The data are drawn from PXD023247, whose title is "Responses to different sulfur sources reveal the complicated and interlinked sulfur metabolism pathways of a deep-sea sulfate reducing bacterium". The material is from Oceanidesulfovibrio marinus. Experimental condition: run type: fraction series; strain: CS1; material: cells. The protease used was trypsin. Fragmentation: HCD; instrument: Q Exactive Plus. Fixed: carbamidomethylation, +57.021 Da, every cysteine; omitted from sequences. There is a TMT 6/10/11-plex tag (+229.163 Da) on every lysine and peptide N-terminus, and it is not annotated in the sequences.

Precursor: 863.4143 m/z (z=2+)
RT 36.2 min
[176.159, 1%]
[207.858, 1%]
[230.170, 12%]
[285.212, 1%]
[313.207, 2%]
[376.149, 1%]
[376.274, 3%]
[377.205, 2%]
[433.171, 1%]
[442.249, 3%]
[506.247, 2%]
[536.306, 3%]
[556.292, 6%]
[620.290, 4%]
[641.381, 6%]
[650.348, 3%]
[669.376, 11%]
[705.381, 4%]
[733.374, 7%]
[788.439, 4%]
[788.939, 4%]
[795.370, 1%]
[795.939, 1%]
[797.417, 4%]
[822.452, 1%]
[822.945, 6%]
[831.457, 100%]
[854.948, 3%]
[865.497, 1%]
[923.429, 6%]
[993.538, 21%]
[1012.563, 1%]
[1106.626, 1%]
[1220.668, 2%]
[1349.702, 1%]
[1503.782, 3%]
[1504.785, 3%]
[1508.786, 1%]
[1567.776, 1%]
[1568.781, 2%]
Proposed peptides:
* SEEGYQPYDGPAAL (prob. 60%)
Fragment assignments: 230.170 is cleaved tag, 923.429 is b6, 795.370 is b5